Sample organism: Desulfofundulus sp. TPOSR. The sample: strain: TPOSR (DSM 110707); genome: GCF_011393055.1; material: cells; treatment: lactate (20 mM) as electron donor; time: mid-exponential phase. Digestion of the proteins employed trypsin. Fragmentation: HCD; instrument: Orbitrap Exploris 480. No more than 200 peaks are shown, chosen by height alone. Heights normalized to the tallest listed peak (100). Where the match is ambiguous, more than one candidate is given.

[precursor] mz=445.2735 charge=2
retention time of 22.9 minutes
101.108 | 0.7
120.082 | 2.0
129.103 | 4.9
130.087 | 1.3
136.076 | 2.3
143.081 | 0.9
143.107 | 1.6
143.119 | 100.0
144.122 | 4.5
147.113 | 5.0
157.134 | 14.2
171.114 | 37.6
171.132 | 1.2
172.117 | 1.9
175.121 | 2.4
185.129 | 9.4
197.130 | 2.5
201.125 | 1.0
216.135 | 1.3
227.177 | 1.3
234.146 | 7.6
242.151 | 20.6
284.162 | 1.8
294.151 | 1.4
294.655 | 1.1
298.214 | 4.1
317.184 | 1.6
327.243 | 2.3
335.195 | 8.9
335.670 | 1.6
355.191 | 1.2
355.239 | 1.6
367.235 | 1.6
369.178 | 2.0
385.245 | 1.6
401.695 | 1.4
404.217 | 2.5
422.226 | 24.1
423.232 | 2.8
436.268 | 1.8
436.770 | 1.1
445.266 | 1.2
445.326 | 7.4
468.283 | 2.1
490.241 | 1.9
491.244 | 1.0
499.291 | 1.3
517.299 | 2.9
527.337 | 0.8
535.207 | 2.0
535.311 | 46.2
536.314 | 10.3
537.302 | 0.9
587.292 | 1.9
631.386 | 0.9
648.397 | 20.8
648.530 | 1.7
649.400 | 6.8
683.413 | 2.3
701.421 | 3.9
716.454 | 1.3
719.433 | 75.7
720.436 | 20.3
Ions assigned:
101.108  Imm-K
129.103  y1-H2O
130.087  y1-NH3
143.119  a2
144.122  a2 iso1
147.113  y1
157.134  IA-CO internal
171.114  b2
172.117  b2 iso1
185.129  IA internal
201.125  LS internal
216.135  y2-H2O
227.177  IL internal
234.146  y2
242.151  b3
298.214  IAI internal
317.184  y3-H2O
327.243  a4
335.195  y3
355.239  b4
385.245  AILS internal
404.217  y4-H2O
422.226  y4
423.232  y4 iso1
436.268  precursor-H2O(2+)
436.770  precursor-H2O(2+) iso1
517.299  y5-H2O
535.311  y5
536.314  y5 iso1
648.397  y6
649.400  y6 iso1
701.421  y7-H2O
719.433  y7
720.436  y7 iso1
Matches:
#1 GIAILSTSK (prob. 0.99)
Modifications: none
Calculated monoisotopic mass: 888.5280 Da
Mass error: +5.0 ppm
Intensity explained: 90%
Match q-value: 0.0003